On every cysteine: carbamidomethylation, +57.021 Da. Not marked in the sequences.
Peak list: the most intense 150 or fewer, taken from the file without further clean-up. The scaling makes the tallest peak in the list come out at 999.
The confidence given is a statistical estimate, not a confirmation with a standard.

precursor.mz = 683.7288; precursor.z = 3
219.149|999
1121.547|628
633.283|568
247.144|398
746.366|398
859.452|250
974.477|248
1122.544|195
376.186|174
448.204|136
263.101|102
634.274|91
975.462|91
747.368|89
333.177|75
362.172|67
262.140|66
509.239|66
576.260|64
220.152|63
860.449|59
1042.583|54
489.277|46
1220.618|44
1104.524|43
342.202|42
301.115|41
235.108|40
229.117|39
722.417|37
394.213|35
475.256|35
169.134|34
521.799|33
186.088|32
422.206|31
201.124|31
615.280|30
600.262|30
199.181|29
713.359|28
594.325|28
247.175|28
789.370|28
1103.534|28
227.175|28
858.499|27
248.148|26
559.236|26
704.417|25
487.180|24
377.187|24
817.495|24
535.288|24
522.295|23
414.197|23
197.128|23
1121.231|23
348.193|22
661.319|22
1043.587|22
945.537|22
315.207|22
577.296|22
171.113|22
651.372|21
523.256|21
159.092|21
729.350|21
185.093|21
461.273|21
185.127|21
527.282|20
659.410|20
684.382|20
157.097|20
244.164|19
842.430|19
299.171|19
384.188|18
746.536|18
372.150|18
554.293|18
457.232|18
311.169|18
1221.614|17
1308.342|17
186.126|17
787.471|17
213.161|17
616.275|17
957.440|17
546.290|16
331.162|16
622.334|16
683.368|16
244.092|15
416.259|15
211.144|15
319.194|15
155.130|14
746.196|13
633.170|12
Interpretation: QPNVIVAIATPSAQAVVAATK (prob. 70%)
Observed mass: 2048.165 Da
Matched peaks: y3 319.194; b4-NH3 422.206; y11^2+ 521.799; y11^2+ isotope 522.295; b5-NH3 535.288; b6 651.372; y7 659.410; b7-H2O 704.417; b7 722.417; y8 787.471; b8-H2O 817.495; y9 858.499; y10 945.537; y11 1042.583; y11 isotope 1043.587

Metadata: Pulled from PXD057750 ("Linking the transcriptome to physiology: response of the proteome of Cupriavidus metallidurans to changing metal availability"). The sample was prepared from Cupriavidus metallidurans CH34. Recorded for this sample: medium: Tris-buffered mineral salt medium with sodium gluconate. Proteins were subjected to digestion with trypsin. Spectra were recorded on Orbitrap Exploris 480 using HCD fragmentation.